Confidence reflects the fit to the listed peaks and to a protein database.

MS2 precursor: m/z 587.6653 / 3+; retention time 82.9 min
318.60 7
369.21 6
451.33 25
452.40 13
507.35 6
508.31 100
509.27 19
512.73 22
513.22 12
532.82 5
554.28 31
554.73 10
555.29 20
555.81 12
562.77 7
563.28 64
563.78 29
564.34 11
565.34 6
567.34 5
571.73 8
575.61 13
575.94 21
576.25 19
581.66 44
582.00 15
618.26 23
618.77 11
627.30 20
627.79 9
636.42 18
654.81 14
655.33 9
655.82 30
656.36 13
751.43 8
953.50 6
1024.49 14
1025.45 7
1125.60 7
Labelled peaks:
451.33: y1 +K[+304.2071]
508.31: y2 +G
636.42: y3 +Q
318.60: y3++
369.21: y4++ +T
751.43: b3 +[+304.2071]-IFW
953.50: b5 +SD
1024.49: b6 +A
512.73: b6++
1125.60: b7 +T
563.28: b7++
627.30: b8++ +Q
655.82: b9++ +G
554.28: b7-H2O++
618.26: b8-H2O++ or y3-H2O
581.66: precursor-H2O+++
509.27: y2 13C
1025.45: b6 13C
First choice: [+304.2071]-IFWSDATQGK[+304.2071]
Confidence: 99%
Competing matches: none in contention
PTMs: a TMTpro tag on the N-terminus and a TMTpro tag on K10
Monoisotopic mass: 1759.9754 Da
Precursor mass error: -0.8 ppm
Explained intensity: 63%
Backbone bonds with an ion: 6 of 9
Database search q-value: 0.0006
Stretches of unproven order: I1-W3, S4-D5

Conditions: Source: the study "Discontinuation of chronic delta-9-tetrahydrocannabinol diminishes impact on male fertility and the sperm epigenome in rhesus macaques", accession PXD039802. Sample from Macaca mulatta. Conditions of this sample: run type: fraction series; material: seminal fluid; mixed conditions: pre-THC, moderate THC, heavy THC and post-discontinuation samples plus pooled reference. Proteins were digested with trypsin. Spectra from Orbitrap Fusion. Low-resolution MS/MS; allow 0.5 m/z on fragment masses.